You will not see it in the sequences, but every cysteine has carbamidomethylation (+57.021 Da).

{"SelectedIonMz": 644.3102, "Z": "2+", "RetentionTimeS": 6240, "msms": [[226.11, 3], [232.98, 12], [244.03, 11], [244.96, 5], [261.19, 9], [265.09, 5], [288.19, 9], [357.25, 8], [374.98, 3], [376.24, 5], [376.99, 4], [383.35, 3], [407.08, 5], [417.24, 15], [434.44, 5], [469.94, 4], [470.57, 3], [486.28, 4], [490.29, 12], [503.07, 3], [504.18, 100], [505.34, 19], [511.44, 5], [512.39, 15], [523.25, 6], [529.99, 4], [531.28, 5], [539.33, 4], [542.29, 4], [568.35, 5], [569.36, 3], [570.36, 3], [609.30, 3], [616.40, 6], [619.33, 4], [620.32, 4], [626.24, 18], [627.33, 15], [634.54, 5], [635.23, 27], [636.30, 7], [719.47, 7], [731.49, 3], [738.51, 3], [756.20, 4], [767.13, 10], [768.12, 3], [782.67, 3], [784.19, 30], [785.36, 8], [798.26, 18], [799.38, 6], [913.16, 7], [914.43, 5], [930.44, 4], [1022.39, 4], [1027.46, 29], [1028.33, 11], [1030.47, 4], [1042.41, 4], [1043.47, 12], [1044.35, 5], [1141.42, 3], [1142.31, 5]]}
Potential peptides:
- LFNDYMPPYK	99%
Modified residues: none
Intensity explained: 50%
Bonds covered: 6 of 9
Protein match: Periplasmic beta-glucosidase (bglX, P33363)
Observed mass: 1286.606 Da
Order taken from the database: L1-F2, Y5-M6, P8-Y9
Explained peaks: a2 (232.98); b2 (261.19); b3 (374.98); y3 (407.08); y4-H2O (486.28); b4 (490.29); y4 (504.18); y4 13C (505.34); a6 (756.20); b6-NH3 (767.13); b6-NH3 13C (768.12); b6 (784.19); b6 13C (785.36); y6 (798.26); y6 13C (799.38); y8 (1027.46); y8 13C (1028.33); b9 (1141.42)

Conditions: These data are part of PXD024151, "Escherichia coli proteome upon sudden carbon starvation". Source species: Escherichia coli. Sample details: material: cells. Protease: trypsin. Acquisition details: instrument LTQ Orbitrap Elite, fragmentation CID. Fragment tolerance: 0.5 m/z.